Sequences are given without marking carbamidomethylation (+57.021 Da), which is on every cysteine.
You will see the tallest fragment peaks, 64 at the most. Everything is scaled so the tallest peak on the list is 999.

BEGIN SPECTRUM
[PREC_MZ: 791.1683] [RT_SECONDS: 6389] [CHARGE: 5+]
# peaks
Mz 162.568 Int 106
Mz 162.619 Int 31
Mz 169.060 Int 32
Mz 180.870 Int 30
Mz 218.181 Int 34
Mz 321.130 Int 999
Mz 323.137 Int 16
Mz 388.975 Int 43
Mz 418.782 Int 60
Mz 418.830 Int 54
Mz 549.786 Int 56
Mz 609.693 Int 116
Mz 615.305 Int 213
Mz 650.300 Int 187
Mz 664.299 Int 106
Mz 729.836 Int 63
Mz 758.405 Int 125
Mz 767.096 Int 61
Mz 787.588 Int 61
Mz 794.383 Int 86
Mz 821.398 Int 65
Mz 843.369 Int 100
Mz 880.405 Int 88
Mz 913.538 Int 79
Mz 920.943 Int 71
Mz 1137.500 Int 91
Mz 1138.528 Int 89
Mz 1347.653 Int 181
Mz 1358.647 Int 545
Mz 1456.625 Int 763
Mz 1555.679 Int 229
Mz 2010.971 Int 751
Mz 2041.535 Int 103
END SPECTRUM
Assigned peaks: 880.405 y7+; 1137.500 y9+; 1347.653 y11+; 920.943 y15++; 2010.971 y17+; 664.299 b11++; 1456.625 b12+; 1555.679 b13+; 729.836 y12-NH3++; 549.786 b10-H3PO4++; 615.305 b11-H3PO4++; 1358.647 b12-H3PO4+
Plausible peptides:
1. S(+79.97)LHKHELAEAMEVEQEGLVEHQPLEQDDLNFEK | strong
Formula: C167H260N45O62PS | Theoretical neutral mass: 3950.8034 Da | Bond coverage: 8 of 32 | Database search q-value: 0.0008 | Termini: one end was not made by the enzyme | Stretches of unproven order: S1-M11, E14-E16, G17-L18, V19-Q22, P23-L24, E25-Q26, D27-K33

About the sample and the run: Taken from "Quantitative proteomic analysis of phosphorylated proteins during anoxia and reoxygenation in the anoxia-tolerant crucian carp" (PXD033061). Biological source: Carassius carassius. The sample: material: brain; extract: phosphopeptides (TiO2 enrichment). Proteins were digested with trypsin. Run on Q Exactive.